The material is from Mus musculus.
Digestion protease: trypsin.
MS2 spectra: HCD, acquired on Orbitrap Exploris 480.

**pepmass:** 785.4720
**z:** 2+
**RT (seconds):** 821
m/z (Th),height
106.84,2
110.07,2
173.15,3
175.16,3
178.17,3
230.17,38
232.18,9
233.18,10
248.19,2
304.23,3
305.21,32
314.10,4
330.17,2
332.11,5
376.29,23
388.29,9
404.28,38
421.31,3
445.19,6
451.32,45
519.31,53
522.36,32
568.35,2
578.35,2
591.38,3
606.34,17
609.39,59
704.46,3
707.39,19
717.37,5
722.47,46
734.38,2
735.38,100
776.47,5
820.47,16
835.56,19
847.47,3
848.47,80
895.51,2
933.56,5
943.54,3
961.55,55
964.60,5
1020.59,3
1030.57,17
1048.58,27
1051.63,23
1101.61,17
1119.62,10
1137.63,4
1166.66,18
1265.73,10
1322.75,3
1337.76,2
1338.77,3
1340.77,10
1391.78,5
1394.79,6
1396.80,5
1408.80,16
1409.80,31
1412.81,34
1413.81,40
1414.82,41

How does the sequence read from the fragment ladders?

Precursor (2+) at m/z 785.4720: neutral mass 1568.929 Da.

Series: y; read from: C-terminus; start: water plus a proton (19.018):
y1 451.32: +432.30 = K(+304.21)
y2 522.36: +71.04 = A
y3 609.39: +87.03 = S
y4 722.47: +113.08 = L/I
y5 835.56: +113.09 = L/I
y6 964.60: +129.04 = E
y7 1051.63: +87.03 = S
y8 1166.66: +115.03 = D
From the final y ion to the whole peptide (MH+): 403.28 = V with the terminal +304.21

From the N-terminus, the b series, with one proton (1.007) as its origin:
b1 404.28: +403.27 = V with the terminal +304.21
b2 519.31: +115.03 = D
b3 606.34: +87.03 = S
b4 735.38: +129.04 = E
b5 848.47: +113.09 = L/I
b6 961.55: +113.08 = L/I
b7 1048.58: +87.03 = S
b8 1119.62: +71.04 = A
From the final b ion to the whole peptide (MH+ minus water): 432.31 = K(+304.21)

Peptide: [TMTpro]-VDSEILSAK[TMTpro] | calculated mass: 1568.927 Da. The ladders do not distinguish L from I.

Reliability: very high, 99%
Marked peaks: 735.38 is b(4)+ | 848.47 is b(5)+ | 609.39 is y(3)+ | 961.55 is b(6)+ | 519.31 is b(2)+ | 722.47 is y(4)+ | 451.32 is y(1)+ | 404.28 is b(1)+ | 522.36 is y(2)+ | 305.21 is tag ion | 1048.58 is b(7)+ | 1051.63 is y(7)+ | 376.29 is a(1)+ | 707.39 is a(4)+ | 835.56 is y(5)+ | 1166.66 is y(8)+ | 1101.61 is b(8)-H2O+ | 606.34 is b(3)+ | 1030.57 is b(7)-H2O+ | 820.47 is a(5)+ | 1119.62 is b(8)+ | 445.19 is int(DSEI) | 332.11 is int(DSE) | 964.60 is y(6)+ | 717.37 is b(4)-H2O+ | 776.47 is precursor-H2O++ | 933.56 is a(6)+ | 314.10 is int(DSE-H2O) | 1020.59 is a(7)+ | 943.54 is b(6)-H2O+ | 704.46 is y(4)-H2O+ | 591.38 is y(3)-H2O+ | 578.35 is a(3)+ | 330.17 is int(SEI)